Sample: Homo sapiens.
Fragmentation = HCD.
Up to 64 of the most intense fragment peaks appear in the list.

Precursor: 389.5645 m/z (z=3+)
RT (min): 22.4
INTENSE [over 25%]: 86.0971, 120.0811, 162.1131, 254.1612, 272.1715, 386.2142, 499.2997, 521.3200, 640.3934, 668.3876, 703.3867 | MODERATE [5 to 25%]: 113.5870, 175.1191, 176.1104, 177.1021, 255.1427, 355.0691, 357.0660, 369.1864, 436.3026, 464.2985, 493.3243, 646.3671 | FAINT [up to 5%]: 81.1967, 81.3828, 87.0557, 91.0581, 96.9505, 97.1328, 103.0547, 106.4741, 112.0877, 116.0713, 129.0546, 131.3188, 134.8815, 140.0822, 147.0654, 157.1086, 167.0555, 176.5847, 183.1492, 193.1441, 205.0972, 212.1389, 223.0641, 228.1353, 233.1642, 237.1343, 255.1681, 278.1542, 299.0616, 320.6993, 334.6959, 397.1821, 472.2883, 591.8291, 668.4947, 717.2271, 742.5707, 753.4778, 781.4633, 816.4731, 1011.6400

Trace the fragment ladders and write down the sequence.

A precursor at m/z 389.5645 with charge 3+ means a neutral mass of 1165.672 Da.

y series read C-terminus first; origin at water plus a proton (19.018):
y1 175.1191: +156.1013 = R
y2 272.1715: +97.0524 = P
y3 386.2142: +114.0427 = N
y4 499.2997: +113.0855 = L/I
y5 646.3671: +147.0674 = F
y6 703.3867: +57.0196 = G
y7 816.4731: +113.0864 = L/I
Between the last y ion and the whole peptide (MH+): 350.21 = an open gap

b ladder, starting at 1.007 for a proton, read from the N-terminus:
b2 254.1612: +253.1539 = a gap that may be P + R (this step gives no order)
b4 464.2985: +210.1373 = a gap that may be L/I + P (this step gives no order)
b5 521.3200: +57.0215 = G
b6 668.3876: +147.0676 = F

From b 254.1612, y 816.4731 and the neutral mass: 97.05 = P

The steps fix {253.1539}PLGFLNPR, where a mass stands for residues that they leave open. L is written for L/I.

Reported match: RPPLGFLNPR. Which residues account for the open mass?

The gap of 253.1539 is RP, calculated 253.154.
Whole peptide: calculated 1165.672 Da, measured 1165.672.

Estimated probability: 99%
Annotation: 120.0811 (immonium F) | 499.2997 (y4) | 521.3200 (b5) | 86.0971 (immonium L/I) | 254.1612 (b2) | 386.2142 (y3) | 703.3867 (y6) | 668.3876 (b6) | 272.1715 (y2) | 640.3934 (a6) | 175.1191 (y1) | 255.1427 (y2-NH3) | 176.1104 (b3++) | 436.3026 (a4) | 464.2985 (b4) | 493.3243 (a5) | 369.1864 (y3-NH3) | 646.3671 (y5) | 177.1021 (internal GF-CO) | 237.1343 (b2-NH3) | 334.6959 (b6++) | 228.1353 (internal LN) | 205.0972 (internal GF) | 87.0557 (immonium N) | 816.4731 (y7) | 157.1086 (y1-H2O) | 112.0877 (immonium R-NH3)